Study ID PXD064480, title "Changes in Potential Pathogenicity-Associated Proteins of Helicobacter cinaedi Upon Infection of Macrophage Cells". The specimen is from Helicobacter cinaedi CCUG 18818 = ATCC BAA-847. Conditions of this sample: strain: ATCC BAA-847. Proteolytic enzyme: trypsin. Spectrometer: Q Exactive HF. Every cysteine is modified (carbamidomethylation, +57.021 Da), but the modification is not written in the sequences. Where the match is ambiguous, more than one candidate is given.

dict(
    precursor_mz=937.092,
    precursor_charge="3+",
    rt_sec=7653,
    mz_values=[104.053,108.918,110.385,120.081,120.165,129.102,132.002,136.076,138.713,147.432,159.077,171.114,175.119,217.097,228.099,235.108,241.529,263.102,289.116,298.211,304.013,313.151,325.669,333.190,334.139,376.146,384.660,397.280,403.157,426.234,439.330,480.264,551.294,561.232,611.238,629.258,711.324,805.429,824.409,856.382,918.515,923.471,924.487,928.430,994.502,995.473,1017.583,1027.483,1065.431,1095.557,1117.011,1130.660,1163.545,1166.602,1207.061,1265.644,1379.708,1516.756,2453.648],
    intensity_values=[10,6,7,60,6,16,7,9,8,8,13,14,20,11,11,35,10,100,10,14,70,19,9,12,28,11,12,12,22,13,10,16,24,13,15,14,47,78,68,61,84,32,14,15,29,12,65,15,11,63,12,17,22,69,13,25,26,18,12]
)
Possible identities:
#1 FDASSALCYM[Oxidation]MHNVATAVLCAFGTR, 50%
#2 FDASSALCYMM[Oxidation]HNVATAVLCAFGTR, 45%
Source protein: Acyl-CoA dehydrogenase (HCBAA847_0506, A0AAI8QGJ6); Protein positions: 74-98; Precursor neutral mass: 2808.254 Da
Matched peaks for the leading candidate: 104.053 -> Imm-M, 120.081 -> Imm-F, 136.076 -> Imm-Y, 159.077 -> int(AS), 171.114 -> int(VA), 175.119 -> y1, 235.108 -> a2, 263.102 -> b2, 333.190 -> y3, 334.139 -> b3, 403.157 -> b4-H2O, 480.264 -> y4, 551.294 -> y5, 561.232 -> b6-H2O, 711.324 -> y6, 824.409 -> y7, 923.471 -> y8, 994.502 -> y9, 1095.557 -> y10, 1166.602 -> y11, 1265.644 -> y12, 1379.708 -> y13, 1516.756 -> y14